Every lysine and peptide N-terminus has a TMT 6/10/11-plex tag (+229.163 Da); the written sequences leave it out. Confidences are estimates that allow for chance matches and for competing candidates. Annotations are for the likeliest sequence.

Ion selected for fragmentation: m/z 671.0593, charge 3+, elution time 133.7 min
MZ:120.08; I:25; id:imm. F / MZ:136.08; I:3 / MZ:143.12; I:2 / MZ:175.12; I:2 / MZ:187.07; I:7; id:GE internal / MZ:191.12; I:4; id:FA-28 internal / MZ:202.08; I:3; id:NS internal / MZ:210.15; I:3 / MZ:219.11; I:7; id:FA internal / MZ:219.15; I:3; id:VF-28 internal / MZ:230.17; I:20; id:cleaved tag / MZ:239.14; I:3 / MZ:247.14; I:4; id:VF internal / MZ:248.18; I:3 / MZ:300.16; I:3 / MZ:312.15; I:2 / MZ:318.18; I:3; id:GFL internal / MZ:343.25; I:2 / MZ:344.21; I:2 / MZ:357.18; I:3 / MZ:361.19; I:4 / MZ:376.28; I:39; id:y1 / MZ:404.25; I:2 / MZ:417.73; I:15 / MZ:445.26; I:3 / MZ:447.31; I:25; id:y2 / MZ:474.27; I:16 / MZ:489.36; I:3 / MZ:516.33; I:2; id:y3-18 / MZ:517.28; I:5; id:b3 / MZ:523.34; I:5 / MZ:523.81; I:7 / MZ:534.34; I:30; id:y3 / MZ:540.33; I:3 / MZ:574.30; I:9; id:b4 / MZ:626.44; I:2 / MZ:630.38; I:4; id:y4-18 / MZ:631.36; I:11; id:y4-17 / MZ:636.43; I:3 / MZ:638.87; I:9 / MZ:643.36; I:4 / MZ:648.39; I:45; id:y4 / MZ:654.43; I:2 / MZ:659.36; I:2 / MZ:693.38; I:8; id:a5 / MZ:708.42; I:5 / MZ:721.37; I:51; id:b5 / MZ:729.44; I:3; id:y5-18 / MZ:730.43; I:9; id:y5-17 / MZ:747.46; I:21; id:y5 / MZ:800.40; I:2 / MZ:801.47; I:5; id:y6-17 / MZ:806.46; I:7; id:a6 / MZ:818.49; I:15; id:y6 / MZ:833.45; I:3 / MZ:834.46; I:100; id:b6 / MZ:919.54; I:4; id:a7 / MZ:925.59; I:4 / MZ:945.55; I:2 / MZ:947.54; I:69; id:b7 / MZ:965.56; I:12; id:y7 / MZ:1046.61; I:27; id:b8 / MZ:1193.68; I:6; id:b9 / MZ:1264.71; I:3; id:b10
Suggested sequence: TGEGFLLVFAVNSAK - very strong
PTMs: only the fixed ones | Elemental formula: C88[13C]8H153N19[15N]2O25 | Precursor error: +0.3 ppm | Matched intensity: 82% | Cleavages seen: 12 of 14 | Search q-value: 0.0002 | From protein: Ras-like protein 1 (Ras85D, P08646) | Position in protein: 74-88 | Neutral mass: 2010.156 Da

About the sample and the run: The sample was prepared from Drosophila melanogaster. Sample details: run type: fraction series; strain: w1118; material: thorax (skeletal muscle), male; mixed conditions: age 1 week and 8 weeks; fraction: 14. Cleavage enzyme: trypsin. Precursors were fragmented using HCD; instrument: Orbitrap Fusion.